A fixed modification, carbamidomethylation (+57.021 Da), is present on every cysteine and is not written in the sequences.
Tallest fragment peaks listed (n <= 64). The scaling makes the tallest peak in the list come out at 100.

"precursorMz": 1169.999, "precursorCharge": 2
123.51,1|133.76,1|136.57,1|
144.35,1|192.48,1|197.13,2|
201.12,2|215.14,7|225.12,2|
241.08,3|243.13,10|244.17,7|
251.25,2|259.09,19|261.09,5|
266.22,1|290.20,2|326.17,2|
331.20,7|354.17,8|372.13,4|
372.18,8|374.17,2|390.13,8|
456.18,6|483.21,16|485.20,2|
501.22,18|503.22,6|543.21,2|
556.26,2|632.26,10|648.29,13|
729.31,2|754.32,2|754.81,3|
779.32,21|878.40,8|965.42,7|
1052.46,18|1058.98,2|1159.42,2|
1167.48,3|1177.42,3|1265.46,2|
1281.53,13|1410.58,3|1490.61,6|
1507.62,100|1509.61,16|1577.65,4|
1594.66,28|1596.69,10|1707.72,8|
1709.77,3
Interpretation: EIEEMLSPENDSSVMSDDSPK
Posterior probability: 0.99
Also possible: none in contention
Modified residues: none | Calculated mass: 2337.9828 Da | Share of listed intensity explained: 85% | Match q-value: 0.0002 | Protein: Nesprin-1-like isoform X1 (LOC113497210, A0A7E5VVT2) | Protein positions: 10998-11018 | Observed mass: 2337.983 Da
Marked peaks:
244.17	y2+
331.20	y3+
648.29	y6+
779.32	y7+
878.40	y8+
965.42	y9+
1052.46	y10+
1167.48	y11+
1281.53	y12+
1410.58	y13+
1507.62	y14+
754.32	y14++
1594.66	y15+
1707.72	y16+
243.13	b2+
372.18	b3+
501.22	b4+
632.26	b5+
1490.61	y14-NH3+
1577.65	y15-NH3+
225.12	b2-H2O+
354.17	b3-H2O+
483.21	b4-H2O+
215.14	a2+
201.12	int(LS)
241.08	int(EE-H2O)
259.09	int(EE)
261.09	int(EM)
374.17	int(EML)
390.13	int(EEM)
456.18	int(PEND)
503.22	int(IEEM)
543.21	int(PENDS)

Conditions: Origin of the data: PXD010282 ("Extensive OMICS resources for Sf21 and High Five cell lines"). The study's record names Spodoptera frugiperda and Trichoplusia ni. Sample conditions: strain: High Five; material: cells; extract: tryptic peptides, high pH reversed-phase prefractionated; method: MaxQuant Andromeda peak list, HCD FTMS. Proteolytic enzyme: trypsin. Fragment m/z values are singly charged equivalents where a charge could be assigned, and as recorded otherwise.